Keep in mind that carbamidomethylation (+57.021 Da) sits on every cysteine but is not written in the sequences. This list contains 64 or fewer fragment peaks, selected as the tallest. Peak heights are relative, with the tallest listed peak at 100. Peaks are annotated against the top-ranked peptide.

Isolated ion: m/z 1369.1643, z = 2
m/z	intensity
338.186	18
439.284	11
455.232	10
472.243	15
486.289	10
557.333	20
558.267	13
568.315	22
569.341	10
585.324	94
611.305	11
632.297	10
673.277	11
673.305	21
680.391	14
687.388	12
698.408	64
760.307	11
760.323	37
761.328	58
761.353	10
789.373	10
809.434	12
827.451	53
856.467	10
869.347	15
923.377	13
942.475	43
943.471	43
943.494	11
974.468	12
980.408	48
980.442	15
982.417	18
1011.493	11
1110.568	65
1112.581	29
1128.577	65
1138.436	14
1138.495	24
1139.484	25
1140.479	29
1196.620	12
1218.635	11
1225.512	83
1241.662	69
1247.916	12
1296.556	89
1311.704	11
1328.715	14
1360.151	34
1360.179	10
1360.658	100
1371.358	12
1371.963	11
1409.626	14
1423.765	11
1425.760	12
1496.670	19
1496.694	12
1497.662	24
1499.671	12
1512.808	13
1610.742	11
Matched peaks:
- y2, 338.186
- y4, 558.267
- y5, 673.305
- y6, 760.323
- y7, 923.377
- y8, 980.408
- y10, 1138.495
- y11, 1225.512
- y12, 1296.556
- y13, 1409.626
- y14, 1496.670
- b5, 472.243
- b6, 585.324
- b7, 698.408
- b8, 827.451
- b9, 942.475
- b11, 1128.577
- b12, 1241.662
- b13, 1328.715
- b15, 1512.808
- b7-H2O, 680.391
- b8-H2O, 809.434
- b10-H2O, 1011.493
- b11-H2O, 1110.568
- b14-H2O, 1423.765
- a6, 557.333
- precursor-H2O²⁺, 1360.151
- precursor-NH3²⁺, 1360.658
- b9 M+1, 943.471
- y14 M+1, 1497.662
Top candidate: SALEALLEDSVISLASGTGYSN(+0.98)GYYR - 0.95
Modified residues: deamidation on N22
Calculated monoisotopic mass: 2736.3130 Da
Bond coverage: 17 of 25
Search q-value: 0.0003
Source protein: H15 domain-containing protein (XAT740_LOCUS17899, A0A814NLR1)
Position in protein: 102-127
Measured neutral mass: 2736.314 Da

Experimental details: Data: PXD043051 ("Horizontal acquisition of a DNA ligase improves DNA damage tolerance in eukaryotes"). The origin of the sample is Adineta vaga. Sample conditions: material: whole animal soluble protein extract. Proteolysis: trypsin. The spectra were recorded on timsTOF Pro.